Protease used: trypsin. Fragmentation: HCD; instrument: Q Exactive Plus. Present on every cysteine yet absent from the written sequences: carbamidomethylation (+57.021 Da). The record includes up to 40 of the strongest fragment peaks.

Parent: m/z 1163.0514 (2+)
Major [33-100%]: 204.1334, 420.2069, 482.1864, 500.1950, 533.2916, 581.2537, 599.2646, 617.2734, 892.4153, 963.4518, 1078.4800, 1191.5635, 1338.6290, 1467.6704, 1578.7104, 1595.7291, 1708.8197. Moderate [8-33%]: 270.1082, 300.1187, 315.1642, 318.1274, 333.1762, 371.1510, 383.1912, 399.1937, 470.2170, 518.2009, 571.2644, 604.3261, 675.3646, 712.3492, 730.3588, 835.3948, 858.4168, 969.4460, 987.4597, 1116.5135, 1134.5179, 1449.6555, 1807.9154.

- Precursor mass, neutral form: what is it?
  It is 2324.088 Da, since (m/z − 1.00728) × 2 gives that value.

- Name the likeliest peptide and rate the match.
  EASETVLQEFLDAGCAALSEGK
Estimated probability: 99%
Alternative assignments: none found

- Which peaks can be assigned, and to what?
  204.1334: y2
270.1082: b3-H2O
300.1187: int(SET-H2O)
315.1642: y3-H2O
318.1274: int(SET)
333.1762: y3
420.2069: y4
500.1950: b5-H2O
533.2916: y5
599.2646: b6-H2O
604.3261: y6
617.2734: b6
675.3646: y7
712.3492: b7-H2O
730.3588: b7
835.3948: y8
858.4168: b8
892.4153: y9
963.4518: y10
969.4460: b9-H2O
987.4597: b9
1078.4800: y11
1116.5135: b10-H2O
1134.5179: b10
1191.5635: y12
1338.6290: y13
1449.6555: y14-H2O
1467.6704: y14
1578.7104: y15-NH3
1595.7291: y15
1708.8197: y16

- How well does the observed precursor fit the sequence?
  +1.7 ppm, based on a calculated m/z of 1163.0494.

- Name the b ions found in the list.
  b6, b7, b8, b9 and b10.

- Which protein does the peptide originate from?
  beta-aspartyl-peptidase (AXG93_1474s1070, A0A176WBQ3), residues 25 to 46.